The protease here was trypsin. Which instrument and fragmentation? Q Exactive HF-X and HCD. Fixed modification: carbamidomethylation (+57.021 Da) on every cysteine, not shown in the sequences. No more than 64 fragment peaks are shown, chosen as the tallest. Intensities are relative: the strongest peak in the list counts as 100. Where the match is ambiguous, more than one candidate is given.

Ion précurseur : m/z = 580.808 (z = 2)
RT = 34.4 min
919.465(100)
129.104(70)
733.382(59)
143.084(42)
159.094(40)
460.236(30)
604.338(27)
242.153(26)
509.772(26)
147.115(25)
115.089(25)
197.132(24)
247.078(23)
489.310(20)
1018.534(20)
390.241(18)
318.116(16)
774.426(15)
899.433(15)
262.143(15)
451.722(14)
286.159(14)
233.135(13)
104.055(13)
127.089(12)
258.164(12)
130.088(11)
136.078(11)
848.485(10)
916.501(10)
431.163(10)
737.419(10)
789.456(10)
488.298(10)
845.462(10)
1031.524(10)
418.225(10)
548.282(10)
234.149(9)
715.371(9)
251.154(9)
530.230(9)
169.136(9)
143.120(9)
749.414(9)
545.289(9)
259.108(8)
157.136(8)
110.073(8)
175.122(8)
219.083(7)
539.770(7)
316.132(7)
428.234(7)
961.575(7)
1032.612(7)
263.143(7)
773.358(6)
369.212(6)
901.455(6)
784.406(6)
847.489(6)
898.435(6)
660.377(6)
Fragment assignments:
919.465: y7
129.104: y1-H2O
733.382: y6
143.084: b2
159.094: imm W
460.236: y7++
604.338: y5
242.153: b3
509.772: y8++
147.115: y1
115.089: a2
489.310: y4
1018.534: y8
390.241: y3
262.143: y2
451.722: y7-NH3++
286.159: int VW
258.164: int VW-CO
130.088: y1-NH3
431.163: int WED
715.371: y6-H2O
530.230: int VWED
545.289: y9++
316.132: int WE
428.234: b4
901.455: y7-H2O
Candidate sequences:
#1 AAVWEDVKDK [99%]
Elemental formula: C52H81N13O17
Cleavages seen: 9 of 9
From protein: Phosphate ABC transporter ATP-binding protein (pstB, A0A2R7ZY39)
Protein's organism: Carnobacterium divergens
Order not fixed by the main ion series: none